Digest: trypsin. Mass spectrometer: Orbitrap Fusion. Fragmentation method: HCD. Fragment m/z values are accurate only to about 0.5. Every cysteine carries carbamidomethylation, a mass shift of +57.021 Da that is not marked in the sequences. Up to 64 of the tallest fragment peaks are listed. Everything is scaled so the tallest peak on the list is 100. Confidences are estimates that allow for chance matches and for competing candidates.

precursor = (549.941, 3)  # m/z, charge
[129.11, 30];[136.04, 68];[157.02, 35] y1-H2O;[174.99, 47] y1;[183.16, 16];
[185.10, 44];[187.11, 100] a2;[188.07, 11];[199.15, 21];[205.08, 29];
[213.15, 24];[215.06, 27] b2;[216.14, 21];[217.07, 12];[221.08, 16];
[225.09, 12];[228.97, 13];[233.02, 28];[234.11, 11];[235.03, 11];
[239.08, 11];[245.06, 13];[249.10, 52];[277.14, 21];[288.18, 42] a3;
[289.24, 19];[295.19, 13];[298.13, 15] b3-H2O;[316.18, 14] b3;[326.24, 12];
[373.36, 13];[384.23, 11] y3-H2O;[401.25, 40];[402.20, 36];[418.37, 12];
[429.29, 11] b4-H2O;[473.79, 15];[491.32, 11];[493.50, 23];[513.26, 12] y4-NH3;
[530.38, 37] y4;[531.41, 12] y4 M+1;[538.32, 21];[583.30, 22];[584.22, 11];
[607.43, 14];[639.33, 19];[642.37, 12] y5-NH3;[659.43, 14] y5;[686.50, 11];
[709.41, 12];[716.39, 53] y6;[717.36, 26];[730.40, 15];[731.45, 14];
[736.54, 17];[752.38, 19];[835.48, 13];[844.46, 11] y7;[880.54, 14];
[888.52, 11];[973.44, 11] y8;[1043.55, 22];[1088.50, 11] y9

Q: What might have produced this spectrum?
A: TITMLDEQGEQLNR - 99%